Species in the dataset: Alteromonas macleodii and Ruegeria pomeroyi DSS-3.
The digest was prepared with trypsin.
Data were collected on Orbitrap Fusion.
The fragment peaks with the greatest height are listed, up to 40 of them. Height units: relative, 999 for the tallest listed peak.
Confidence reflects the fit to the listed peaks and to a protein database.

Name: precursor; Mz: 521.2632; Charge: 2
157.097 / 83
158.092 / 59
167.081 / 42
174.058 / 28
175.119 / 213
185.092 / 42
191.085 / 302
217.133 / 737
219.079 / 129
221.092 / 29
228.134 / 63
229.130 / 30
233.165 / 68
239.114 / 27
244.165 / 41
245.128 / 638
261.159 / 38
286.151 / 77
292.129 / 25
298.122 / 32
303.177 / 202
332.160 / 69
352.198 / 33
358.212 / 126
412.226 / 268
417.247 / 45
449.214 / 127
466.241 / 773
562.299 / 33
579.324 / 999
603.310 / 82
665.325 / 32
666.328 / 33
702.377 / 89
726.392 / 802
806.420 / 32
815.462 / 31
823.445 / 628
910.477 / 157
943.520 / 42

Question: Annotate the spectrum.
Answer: y1 = 175.119 | y3 = 303.177 | y4 = 466.241 | y5 = 579.324 | y6 = 726.392 | y7 = 823.445 | y7²⁺ = 412.226 | y8 = 910.477 | b2 = 219.079 | y1-NH3 = 158.092 | y2-NH3 = 229.130 | y3-NH3 = 286.151 | y4-NH3 = 449.214 | y5-NH3 = 562.299 | y7-NH3 = 806.420 | b3-H2O = 298.122 | a2 = 191.085 | SP-CO internal = 157.097 | SP-H2O internal = 167.081 | SP internal = 185.092 | PF-CO internal = 217.133 | YG internal = 221.092 | FI-CO internal = 233.165 | PF internal = 245.128 | FI internal = 261.159 | YGA internal = 292.129 | SPF internal = 332.160 | PFI internal = 358.212

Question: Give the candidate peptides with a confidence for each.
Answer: MSPFIYGAR - 99%

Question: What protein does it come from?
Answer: Small ribosomal subunit protein uS2 (rpsB, Q5LRZ4, Ruegeria pomeroyi), residues 29 to 37.

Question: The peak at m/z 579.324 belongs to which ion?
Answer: That's y5 at m/z 579.324, in other words the last 5 residues (IYGAR), charge 1+.